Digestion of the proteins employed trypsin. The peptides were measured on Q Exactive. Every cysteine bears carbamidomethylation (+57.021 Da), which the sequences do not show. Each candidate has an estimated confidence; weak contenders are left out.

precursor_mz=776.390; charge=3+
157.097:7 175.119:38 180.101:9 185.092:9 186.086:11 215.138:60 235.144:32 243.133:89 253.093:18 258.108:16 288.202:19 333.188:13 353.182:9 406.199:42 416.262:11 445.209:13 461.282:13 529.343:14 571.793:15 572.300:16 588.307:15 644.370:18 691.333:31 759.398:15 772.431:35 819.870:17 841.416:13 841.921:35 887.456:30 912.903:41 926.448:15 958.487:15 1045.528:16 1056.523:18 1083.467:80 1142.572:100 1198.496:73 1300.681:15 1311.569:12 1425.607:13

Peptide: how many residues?
Residue count: 21.

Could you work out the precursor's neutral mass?
The neutral mass is 2326.148 Da, from (m/z − 1.00728) × 3.

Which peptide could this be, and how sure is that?
ANQGKPFAELEPSAQDDILQR
Match confidence: very strong
Lower-ranked matches: none close

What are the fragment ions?
y1 (175.119), y3 (416.262), y4 (529.343), y5 (644.370), y6 (759.398), y7 (887.456), y8 (958.487), y9 (1045.528), y10 (1142.572), y10^2 (571.793), b2 (186.086), internal PFAE (445.209), y10^2 isotope (572.300)
Likely co-fragmented peptide: LEYVGEAAANLDGGYDDDKTGR (3+, m/z 777.02): b2 (243.133), y3 (333.188), b3 (406.199), y4 (461.282), y6 (691.333), y10 (1083.467), y11 (1198.496), y12 (1311.569)